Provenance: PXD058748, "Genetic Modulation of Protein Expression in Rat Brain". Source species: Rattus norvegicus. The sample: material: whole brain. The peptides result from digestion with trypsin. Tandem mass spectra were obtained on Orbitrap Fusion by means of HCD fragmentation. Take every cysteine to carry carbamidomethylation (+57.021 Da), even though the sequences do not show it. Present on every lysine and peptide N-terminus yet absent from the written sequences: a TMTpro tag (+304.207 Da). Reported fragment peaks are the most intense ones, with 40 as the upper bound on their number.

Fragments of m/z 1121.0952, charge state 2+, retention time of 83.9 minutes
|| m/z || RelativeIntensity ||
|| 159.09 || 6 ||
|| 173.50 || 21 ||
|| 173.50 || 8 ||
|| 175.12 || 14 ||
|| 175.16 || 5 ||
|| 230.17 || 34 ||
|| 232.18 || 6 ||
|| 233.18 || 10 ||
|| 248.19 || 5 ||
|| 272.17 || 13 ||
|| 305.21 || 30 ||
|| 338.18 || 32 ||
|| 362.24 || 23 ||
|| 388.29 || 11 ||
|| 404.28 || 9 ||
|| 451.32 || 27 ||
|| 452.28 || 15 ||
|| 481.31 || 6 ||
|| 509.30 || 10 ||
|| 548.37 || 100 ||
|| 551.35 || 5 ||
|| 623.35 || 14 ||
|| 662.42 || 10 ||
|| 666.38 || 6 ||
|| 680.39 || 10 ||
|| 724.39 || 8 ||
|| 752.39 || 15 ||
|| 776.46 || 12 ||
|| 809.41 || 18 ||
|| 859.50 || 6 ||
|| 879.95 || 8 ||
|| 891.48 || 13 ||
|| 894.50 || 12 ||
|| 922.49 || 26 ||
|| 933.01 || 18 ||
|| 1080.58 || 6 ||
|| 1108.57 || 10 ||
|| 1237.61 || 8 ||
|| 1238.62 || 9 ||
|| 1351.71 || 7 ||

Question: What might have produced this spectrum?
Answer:
#1 GFNEGLWEIDNNPK (99%)

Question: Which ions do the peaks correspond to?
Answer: 159.09 is immonium W, 305.21 is cleaved tag, 362.24 is b1, 451.32 is y1, 481.31 is a2, 509.30 is b2, 548.37 is y2, 623.35 is b3, 662.42 is y3, 724.39 is a4, 752.39 is b4, 776.46 is y4, 809.41 is b5, 891.48 is y5, 894.50 is a6, 922.49 is b6, 1080.58 is a7, 1108.57 is b7, 1237.61 is b8, 1238.62 is b8 isotope

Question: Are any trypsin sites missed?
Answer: It has none.

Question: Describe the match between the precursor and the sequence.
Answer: Theoretical m/z 1121.0934; mass error +1.6 ppm.

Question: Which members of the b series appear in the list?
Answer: b1, b2, b3, b4, b5, b6, b7 and b8.